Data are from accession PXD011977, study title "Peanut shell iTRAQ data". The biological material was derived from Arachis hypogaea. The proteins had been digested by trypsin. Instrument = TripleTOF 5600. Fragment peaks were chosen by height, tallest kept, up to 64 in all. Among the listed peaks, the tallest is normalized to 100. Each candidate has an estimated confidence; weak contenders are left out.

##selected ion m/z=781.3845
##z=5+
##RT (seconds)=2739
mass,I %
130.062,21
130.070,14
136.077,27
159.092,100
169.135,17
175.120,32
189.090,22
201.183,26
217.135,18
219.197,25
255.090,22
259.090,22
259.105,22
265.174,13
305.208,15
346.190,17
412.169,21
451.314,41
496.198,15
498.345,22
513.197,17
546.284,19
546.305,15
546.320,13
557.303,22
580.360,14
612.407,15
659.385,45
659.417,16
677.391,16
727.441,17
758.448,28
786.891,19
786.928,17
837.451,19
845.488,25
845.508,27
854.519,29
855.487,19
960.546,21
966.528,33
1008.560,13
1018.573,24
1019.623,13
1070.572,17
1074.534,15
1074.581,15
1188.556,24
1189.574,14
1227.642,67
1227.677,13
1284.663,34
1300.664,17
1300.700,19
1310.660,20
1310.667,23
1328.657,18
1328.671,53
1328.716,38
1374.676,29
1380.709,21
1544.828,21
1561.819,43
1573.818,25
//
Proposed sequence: [iTRAQ8plex]-YRPSSAFNTPFWTTNSGNPVWNNN[Deamidated]SVLTVGNR
Est. probability: 45%
Alternatives: [iTRAQ8plex]-YRPSSAFNTPFWTTNSGNPVWNN[Deamidated]NSVLTVGNR [20%]; [iTRAQ8plex]-YRPSSAFNTPFWTTNSGNPVWN[Deamidated]NNSVLTVGNR [15%]; anything else [20%]
Too few site-determining ions to place the modification firmly.
Neutral mass: 3901.886 Da
Explained peaks, assuming the first:
136.077	imm Y
159.092	imm W
175.120	y1
259.105	int NSG
546.305	y5
557.303	b7(2+)
659.385	y6
758.448	y7
845.488	y8
966.528	b6
1074.534	y10
1227.642	b8
1300.700	a9
1310.667	b9-H2O
1328.671	b9
1374.676	y12